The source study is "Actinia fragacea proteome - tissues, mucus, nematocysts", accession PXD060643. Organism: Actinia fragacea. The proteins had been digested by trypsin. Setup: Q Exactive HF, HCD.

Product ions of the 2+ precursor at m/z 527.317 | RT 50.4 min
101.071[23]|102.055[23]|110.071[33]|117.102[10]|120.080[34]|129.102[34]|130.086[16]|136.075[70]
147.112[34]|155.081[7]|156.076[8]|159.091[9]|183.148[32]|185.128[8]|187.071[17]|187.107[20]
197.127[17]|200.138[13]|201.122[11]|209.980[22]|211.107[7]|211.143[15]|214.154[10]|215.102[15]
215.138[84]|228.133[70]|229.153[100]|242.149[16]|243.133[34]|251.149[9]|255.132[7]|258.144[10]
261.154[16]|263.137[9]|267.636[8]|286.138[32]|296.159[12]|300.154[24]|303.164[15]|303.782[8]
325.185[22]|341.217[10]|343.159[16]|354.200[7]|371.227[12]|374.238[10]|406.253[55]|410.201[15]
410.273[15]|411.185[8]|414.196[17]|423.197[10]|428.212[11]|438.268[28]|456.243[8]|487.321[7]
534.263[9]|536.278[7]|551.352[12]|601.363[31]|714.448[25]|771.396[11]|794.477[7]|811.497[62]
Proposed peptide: LEPLNLLNK (firm)
Modifications: none
Observed mass: 1052.619 Da
Order not shown by the fragments: L1-E2
Matched peaks: 102.055 [immonium E] | 129.102 [y1-H2O] | 130.086 [y1-NH3] | 147.112 [y1] | 215.138 [a2] | 243.133 [b2] | 261.154 [y2] | 325.185 [internal-PLN] | 341.217 [internal-LNL] | 374.238 [y3] | 406.253 [y7 2+] | 438.268 [internal-PLNL] | 487.321 [y4] | 551.352 [internal-PLNLL] | 601.363 [y5] | 714.448 [y6] | 794.477 [y7-NH3] | 811.497 [y7]